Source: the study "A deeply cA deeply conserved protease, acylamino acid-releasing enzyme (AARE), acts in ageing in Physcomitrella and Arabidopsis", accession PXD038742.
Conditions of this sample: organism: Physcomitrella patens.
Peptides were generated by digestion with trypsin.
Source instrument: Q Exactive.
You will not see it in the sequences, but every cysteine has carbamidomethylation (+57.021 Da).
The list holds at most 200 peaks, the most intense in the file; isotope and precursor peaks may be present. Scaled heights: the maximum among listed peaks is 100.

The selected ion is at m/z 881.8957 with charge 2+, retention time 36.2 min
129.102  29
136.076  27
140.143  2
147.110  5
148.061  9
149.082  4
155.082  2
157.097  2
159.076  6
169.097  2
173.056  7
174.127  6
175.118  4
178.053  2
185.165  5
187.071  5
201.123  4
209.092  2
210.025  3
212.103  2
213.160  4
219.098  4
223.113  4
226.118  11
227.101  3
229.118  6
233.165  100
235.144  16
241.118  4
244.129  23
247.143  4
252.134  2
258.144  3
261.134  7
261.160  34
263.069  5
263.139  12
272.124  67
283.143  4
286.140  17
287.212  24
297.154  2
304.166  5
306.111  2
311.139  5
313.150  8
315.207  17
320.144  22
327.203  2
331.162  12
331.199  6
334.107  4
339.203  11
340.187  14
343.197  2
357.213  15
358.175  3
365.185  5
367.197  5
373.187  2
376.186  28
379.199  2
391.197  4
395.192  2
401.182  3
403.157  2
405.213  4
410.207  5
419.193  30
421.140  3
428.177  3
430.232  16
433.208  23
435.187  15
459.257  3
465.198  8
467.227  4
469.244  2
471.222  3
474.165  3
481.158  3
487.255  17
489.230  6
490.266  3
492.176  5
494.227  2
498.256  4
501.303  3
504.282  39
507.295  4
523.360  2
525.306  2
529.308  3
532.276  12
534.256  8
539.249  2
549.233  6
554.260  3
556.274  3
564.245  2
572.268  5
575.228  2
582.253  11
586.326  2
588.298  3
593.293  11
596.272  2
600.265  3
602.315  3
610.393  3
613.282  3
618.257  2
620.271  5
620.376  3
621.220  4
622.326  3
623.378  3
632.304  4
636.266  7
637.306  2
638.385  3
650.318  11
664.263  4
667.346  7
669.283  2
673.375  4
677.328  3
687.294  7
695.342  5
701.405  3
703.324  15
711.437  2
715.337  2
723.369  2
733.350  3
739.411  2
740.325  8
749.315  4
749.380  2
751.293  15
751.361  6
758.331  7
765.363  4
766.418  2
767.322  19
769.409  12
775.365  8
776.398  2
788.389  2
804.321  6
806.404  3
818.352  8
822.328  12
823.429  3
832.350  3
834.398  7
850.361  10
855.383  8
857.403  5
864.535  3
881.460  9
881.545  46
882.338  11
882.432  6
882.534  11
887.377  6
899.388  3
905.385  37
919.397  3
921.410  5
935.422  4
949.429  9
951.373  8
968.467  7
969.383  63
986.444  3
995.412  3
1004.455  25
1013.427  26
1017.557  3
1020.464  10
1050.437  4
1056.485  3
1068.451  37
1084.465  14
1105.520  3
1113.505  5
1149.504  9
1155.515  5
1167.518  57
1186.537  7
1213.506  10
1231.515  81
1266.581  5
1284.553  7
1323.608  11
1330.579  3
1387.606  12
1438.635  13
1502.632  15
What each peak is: 148.061 y1 +E | 219.098 y2 +A | 481.158 y4 +M(ox)D | 767.322 y7 +KGT | 969.383 y9 +SD | 1068.451 y10 +V | 1231.515 y11 +Y | 1330.579 y12 +V | 1387.606 y13 +G | 1502.632 y14 +D | 261.160 b2 +FL | 376.186 b3 +D | 433.208 b4 +G | 532.276 b5 +V | 695.342 b6 +Y | 715.337 b13^2+ | 575.228 y6-CH4SO | 621.220 y6-H2O | 703.324 y7-CH4SO | 749.315 y7-H2O | 818.352 y8-CH4SO | 905.385 y9-CH4SO | 951.373 y9-H2O | 1004.455 y10-CH4SO | 1050.437 y10-H2O | 1167.518 y11-CH4SO | 1213.506 y11-H2O | 1266.581 y12-CH4SO | 1323.608 y13-CH4SO | 1438.635 y14-CH4SO | 358.175 b3-H2O | 677.328 b6-H2O | 776.398 b7-H2O | 233.165 a2 | 405.213 a4 | 504.282 a5 | 667.346 a6 | 272.124 internal DGV | 286.140 internal LDG | 306.111 internal GTM(ox) | 313.150 internal SDK-H2O | 331.162 internal SDK | 334.107 internal M(ox)DA | 421.140 internal GTM(ox)D | 430.232 internal VSDK | 435.187 internal DGVY | 465.198 internal YVSD | 136.076 imm(Y)
Call: FLDGVYVSDKGTM(ox)DAE (secure, 99%)
Mods: oxidation on M13
Precursor error: +0.1 ppm
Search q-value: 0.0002
Observed mass: 1761.777 Da